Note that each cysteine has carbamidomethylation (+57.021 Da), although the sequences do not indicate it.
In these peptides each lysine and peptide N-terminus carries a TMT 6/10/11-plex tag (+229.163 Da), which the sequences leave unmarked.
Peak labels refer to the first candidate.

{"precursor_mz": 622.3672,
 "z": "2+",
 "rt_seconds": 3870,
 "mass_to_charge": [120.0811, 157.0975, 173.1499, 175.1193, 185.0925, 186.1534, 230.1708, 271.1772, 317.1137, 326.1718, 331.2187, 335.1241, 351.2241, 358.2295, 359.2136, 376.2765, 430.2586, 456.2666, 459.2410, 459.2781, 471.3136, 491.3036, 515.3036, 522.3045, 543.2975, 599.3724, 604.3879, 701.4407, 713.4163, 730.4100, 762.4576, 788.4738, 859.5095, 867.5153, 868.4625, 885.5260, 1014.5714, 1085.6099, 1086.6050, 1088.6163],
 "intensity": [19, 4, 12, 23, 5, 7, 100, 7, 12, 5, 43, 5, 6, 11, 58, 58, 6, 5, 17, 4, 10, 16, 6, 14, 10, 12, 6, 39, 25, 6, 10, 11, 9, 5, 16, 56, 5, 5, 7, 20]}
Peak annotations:
ion	m/z
y1	376.2765
y2	491.3036
y3	604.3879
y4	701.4407
y4++	351.2241
y5	788.4738
y6	885.5260
b1	359.2136
b2	456.2666
b3	543.2975
b6	868.4625
y6-H2O	867.5153
a1	331.2187
a3	515.3036
int(PS-CO)	157.0975
int(PS)	185.0925
int(PLD)	326.1718
cleaved tag	230.1708
Sequences that fit:
* EPSPLDK (confidence 0.99)
Modifications: only the fixed ones
Calculated monoisotopic mass: 1242.7225 Da
Precursor mass error: -2.2 ppm
Backbone bonds with an ion: 6 of 6
From protein: RNA-binding protein SRO9 (SRO9, P25567)
Protein's organism: Saccharomyces cerevisiae
Residues whose order the peaks leave open: none

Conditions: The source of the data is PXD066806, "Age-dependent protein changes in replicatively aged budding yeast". This sample is of Saccharomyces cerevisiae origin. Experimental condition: strain: BY4743 (diploid); material: isolated nuclei. Protease for the digest: trypsin. Source instrument: Q Exactive.